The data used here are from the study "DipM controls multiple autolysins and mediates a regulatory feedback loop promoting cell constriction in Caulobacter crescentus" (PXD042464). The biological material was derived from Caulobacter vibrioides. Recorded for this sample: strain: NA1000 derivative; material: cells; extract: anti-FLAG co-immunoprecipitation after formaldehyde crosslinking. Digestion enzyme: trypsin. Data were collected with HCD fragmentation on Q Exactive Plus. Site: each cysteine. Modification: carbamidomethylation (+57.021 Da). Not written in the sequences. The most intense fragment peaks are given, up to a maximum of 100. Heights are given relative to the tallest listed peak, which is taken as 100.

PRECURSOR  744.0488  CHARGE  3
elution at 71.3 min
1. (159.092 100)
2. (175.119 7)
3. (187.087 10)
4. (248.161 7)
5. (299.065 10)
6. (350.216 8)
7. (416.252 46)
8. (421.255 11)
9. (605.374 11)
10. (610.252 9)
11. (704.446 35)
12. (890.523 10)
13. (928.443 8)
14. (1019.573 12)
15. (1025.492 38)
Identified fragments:
| m/z | ion |
|---|---|
| 248.161 | y(2) |
| 416.252 | y(4) |
| 928.443 | y(8) |
| 1025.492 | y(9) |
| 350.216 | b(3) |
| 421.255 | b(4) |
| 605.374 | b(6) |
| 704.446 | b(7) |
| 890.523 | b(8) |
| 1019.573 | b(9) |
| 610.252 | internal PSYFD |
| 159.092 | imm W |
Best candidate: IHVAIAVWEWPSYFDPATK
How sure: 0.99
Modified residues: none; Molecular formula: C109H152N24O27; Share of listed intensity explained: 92%; From protein: Branched-chain-amino-acid aminotransferase (ilvE, A0A0H3CB77); Residues: 117-135; Organism: Caulobacter vibrioides